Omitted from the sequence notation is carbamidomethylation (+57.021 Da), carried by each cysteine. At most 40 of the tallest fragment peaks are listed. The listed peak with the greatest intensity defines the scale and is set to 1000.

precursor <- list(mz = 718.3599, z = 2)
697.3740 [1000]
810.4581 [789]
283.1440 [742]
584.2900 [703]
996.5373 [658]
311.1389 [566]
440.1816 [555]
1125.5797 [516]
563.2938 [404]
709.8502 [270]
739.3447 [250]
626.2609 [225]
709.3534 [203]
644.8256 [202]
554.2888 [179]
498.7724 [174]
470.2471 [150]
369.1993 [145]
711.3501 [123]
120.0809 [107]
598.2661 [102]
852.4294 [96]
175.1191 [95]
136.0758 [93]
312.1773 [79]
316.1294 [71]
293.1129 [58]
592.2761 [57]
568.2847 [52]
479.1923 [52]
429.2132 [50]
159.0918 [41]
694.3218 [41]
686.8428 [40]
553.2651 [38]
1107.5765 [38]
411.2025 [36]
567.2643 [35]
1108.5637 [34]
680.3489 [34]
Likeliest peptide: FYEWLINTGHR
Match confidence: 99%
Chemical formula: C68H94N18O17
Intensity explained: 98%
Bonds covered: 10 of 10
Precursor neutral mass: 1434.705 Da
Residues the ladder does not order: none
Fragment assignments: y6 697.3740, y7 810.4581, a2 283.1440, y5 584.2900, y8 996.5373, b2 311.1389, b3 440.1816, y9 1125.5797, y9++ 563.2938, p-NH3++ 709.8502, b5 739.3447, b4 626.2609, p-H2O++ 709.3534, y10++ 644.8256, y9-H2O++ 554.2888, y8++ 498.7724, y4 470.2471, y3 369.1993, a5 711.3501, imm(F) 120.0809, a4 598.2661, b6 852.4294, y1 175.1191, imm(Y) 136.0758, y2 312.1773, internal EW 316.1294, internal YE 293.1129, internal YEWL 592.2761, internal YEW 479.1923, internal EWL 429.2132, imm(W) 159.0918, y9-H2O 1107.5765, internal EWL-H2O 411.2025, y5-NH3 567.2643, y9-NH3 1108.5637, y6-NH3 680.3489

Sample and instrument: Experimental condition: run type: standard. Fragmentation technique: HCD. The peptides are synthetic standards.